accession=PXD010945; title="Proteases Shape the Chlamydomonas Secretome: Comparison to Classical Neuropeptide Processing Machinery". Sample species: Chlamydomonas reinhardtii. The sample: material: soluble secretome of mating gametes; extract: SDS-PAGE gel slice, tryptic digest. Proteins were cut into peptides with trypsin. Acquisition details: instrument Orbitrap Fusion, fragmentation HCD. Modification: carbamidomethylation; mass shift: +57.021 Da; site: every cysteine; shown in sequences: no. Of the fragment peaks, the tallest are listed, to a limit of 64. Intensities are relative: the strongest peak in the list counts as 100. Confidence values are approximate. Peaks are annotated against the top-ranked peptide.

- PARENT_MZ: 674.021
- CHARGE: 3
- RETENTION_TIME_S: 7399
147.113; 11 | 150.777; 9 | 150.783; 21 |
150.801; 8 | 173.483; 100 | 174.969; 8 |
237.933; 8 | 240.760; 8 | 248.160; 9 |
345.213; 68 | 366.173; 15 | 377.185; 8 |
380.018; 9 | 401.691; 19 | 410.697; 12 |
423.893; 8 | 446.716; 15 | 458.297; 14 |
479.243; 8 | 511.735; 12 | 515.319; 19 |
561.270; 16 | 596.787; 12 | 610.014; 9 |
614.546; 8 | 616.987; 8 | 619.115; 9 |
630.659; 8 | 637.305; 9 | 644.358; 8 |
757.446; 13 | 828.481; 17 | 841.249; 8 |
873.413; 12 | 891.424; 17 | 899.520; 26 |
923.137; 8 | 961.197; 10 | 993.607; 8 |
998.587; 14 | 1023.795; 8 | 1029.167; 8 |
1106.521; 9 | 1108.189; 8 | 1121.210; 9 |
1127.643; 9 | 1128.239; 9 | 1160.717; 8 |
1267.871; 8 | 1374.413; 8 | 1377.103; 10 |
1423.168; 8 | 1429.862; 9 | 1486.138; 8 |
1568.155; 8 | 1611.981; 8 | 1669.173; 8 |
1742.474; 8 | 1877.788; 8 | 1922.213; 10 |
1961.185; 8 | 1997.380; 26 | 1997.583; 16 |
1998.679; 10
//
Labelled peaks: y3 345.21; y9 899.52; y5 515.32; b10 891.42; y8 828.48; y4 458.30; y10 998.59; y7 757.45; b10-H2O 873.41; y1 147.11; y2 248.16; y6 644.36
Suggested sequence: M[Oxidation]SGIATATAAMVAALEGLPTK
Confidence: 99%
Could also be: none in contention
Modified residues: oxidation on M1; Formula: C86H150N22O29S2; Monoisotopic mass: 2019.0380 Da; Source protein: Nicotinate-nucleotide pyrophosphorylase [carboxylating] (CHLRE_02g141200v5, A8J0N3); Organism: Chlamydomonas reinhardtii; Neutral mass: 2019.041 Da